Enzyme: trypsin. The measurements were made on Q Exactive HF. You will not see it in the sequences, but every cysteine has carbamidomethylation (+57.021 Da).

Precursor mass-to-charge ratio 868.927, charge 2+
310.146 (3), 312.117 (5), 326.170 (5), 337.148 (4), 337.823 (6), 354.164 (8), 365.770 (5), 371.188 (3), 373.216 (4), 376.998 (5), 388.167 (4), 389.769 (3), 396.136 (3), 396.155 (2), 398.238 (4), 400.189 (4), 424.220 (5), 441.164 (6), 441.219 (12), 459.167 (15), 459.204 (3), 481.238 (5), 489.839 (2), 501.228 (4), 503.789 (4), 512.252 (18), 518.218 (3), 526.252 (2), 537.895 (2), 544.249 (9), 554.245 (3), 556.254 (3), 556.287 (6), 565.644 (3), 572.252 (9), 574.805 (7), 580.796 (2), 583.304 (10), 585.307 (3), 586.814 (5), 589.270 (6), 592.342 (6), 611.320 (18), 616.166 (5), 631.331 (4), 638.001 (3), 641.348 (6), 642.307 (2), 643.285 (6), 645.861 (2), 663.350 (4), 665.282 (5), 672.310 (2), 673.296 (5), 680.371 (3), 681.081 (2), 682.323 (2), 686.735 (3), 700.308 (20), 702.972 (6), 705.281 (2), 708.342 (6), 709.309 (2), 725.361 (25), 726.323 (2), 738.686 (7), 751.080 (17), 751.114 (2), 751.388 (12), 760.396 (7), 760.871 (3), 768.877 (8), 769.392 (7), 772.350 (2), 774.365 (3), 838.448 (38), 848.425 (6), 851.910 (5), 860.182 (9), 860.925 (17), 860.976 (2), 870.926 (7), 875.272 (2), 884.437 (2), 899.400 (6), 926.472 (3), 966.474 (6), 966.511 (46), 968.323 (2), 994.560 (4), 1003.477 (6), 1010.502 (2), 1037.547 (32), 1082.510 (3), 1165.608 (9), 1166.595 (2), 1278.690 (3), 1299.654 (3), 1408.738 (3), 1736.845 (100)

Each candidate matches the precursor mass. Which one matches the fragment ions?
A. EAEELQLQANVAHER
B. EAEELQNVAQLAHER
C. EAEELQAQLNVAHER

The answer is C, EAEELQAQLNVAHER. Matched b and y ions per candidate: 12 for A, 10 for B and 15 for C.

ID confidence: secure, 99%
Peak assignments:
312.117	b3-18
371.188	ELQ internal
398.238	LNVA internal
441.164	b4-18
441.219	y3
459.167	b4
512.252	y4
554.245	b5-18
572.252	b5
583.304	y10^2+
611.320	y5
631.331	y11-17^2+
672.310	a6
700.308	b6
708.342	y6-17
725.361	y6
768.877	y13^2+
838.448	y7
899.400	b8
966.511	y8
1037.547	y9
1165.608	y10
1278.690	y11
1736.845	prec